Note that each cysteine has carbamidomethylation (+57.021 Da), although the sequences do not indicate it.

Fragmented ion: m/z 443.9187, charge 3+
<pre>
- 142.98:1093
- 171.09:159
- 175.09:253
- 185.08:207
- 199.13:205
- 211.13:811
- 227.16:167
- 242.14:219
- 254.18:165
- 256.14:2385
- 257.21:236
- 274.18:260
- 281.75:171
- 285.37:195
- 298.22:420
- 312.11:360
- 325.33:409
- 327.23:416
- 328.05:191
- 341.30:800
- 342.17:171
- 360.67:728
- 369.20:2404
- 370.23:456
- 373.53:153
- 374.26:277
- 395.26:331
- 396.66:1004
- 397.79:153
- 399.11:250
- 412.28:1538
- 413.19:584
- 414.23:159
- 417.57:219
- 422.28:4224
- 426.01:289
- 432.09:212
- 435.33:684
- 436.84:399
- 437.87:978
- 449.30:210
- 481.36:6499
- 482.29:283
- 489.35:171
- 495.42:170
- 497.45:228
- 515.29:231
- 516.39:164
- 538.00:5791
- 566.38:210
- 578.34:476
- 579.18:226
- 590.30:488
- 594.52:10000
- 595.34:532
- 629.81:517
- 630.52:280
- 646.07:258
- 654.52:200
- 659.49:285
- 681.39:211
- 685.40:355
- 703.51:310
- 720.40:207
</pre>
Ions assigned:
y_1	175.09
y_2	312.11
y_6	720.40
y_6^2	360.67
y_9^2	481.36
y_10^2	538.00
y_11^2	594.52
y_11^3	396.66
y_12^2	629.81
b_2	142.98
b_3	256.14
b_4	369.20
b_8	681.39
b_5-18	422.28
a_5	412.28
p-18^3	437.87
b_4+i	370.23
Assignment: AALLAGLAAEHHR
Estimated confidence: 0.99
Formula: C58H96N20O16; Precursor error: +2.2 ppm; Share of listed intensity explained: 73%; Observed mass: 1328.734 Da; Order taken from the database: A5-L7, A9-H11

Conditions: The sample comes from Cutibacterium granulosum DSM 20700. Enzyme used for proteolysis: trypsin. Fragment spectra were generated by CID and measured on Orbitrap Fusion Lumos. Fragments were measured at unit resolution, so match them within 0.5 m/z.